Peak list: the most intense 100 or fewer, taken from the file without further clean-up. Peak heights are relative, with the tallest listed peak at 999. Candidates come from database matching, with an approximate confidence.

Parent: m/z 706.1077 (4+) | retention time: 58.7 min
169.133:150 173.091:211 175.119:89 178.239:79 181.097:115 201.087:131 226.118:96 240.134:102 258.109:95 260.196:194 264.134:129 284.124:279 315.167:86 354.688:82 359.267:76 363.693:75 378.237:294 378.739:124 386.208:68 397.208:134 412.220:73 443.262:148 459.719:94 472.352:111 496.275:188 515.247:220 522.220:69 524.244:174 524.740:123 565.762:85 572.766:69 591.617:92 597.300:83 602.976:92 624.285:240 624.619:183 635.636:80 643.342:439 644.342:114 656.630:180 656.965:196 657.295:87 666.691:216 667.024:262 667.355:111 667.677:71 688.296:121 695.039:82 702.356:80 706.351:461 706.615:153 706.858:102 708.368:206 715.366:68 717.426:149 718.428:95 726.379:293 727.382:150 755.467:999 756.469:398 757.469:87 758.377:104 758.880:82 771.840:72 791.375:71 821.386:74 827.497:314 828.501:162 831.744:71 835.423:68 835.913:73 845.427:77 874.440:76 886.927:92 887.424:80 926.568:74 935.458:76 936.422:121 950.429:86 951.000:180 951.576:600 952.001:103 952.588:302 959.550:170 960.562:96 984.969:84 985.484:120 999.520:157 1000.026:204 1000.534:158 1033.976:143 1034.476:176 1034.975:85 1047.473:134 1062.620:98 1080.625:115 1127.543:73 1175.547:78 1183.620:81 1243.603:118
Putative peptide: AEKGEKT(+79.97)PPDTELHQEPVPADLVLK
Assignment confidence: high, 99%
PTMs: phosphorylation on T7 | Precursor error: +2.5 ppm | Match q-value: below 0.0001 | Protein: FYVE and coiled-coil domain-containing protein 1 (Fyco1, Q8VDC1) | Species: Mus musculus | Measured neutral mass: 2820.402 Da
Interpreted peaks:
- a2, 173.091
- b2, 201.087
- QE internal, 258.109
- y2, 260.196
- PAD internal, 284.124
- EKG internal, 315.167
- y3, 359.267
- b7-H3PO4 2+, 363.693
- y7 2+, 378.237
- y7 2+ 13C, 378.739
- b4, 386.208
- PADL internal, 397.208
- b8-H3PO4 2+, 412.220
- KGEK internal, 443.262
- y4, 472.352
- PADLV internal, 496.275
- b5, 515.247
- b16 3+, 624.285
- b16 3+ 13C, 624.619
- b6, 643.342
- b6 13C, 644.342
- b17 3+, 656.630
- b17 3+ 13C, 656.965
- b17 3+ 13C2, 657.295
- y18 3+, 666.691
- y18 3+ 13C, 667.024
- y18 3+ 13C2, 667.355
- b7-H3PO4, 726.379
- b7-H3PO4 13C, 727.382
- y7, 755.467
- y7 13C, 756.469
- y7 13C2, 757.469
- b14-H3PO4 2+, 758.377
- b14-H3PO4 2+ 13C, 758.880
- y22 3+, 831.744
- y23 3+, 874.440
- b16-H3PO4 2+, 886.927
- b16-H3PO4 2+ 13C, 887.424
- b17-H3PO4 2+, 935.458
- y17 2+, 951.000
- y9, 951.576
- y9 13C, 952.588
- b18-H3PO4 2+, 984.969
- y18 2+, 999.520
- y18 2+ 13C, 1000.026
- y18 2+ 13C2, 1000.534
- b18 2+, 1033.976
- b18 2+ 13C, 1034.476
- b18 2+ 13C2, 1034.975
- y10-H2O, 1062.620
- y10, 1080.625
- b21 2+, 1175.547

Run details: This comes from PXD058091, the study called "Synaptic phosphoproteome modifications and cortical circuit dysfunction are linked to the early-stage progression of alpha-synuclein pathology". Taxon: Mus musculus. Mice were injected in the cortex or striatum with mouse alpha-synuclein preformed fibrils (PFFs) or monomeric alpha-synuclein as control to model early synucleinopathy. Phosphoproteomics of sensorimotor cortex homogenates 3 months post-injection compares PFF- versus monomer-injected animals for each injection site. The sample: strain: C57; material: sensorimotor cortex homogenate; treatment: alpha-synuclein preformed fibrils; time: 3 months post-injection; extract: phosphopeptide enrichment (PolyMAC). Proteolysis was carried out with trypsin. Peptides were fragmented with HCD and the spectra were recorded on Orbitrap Fusion Lumos.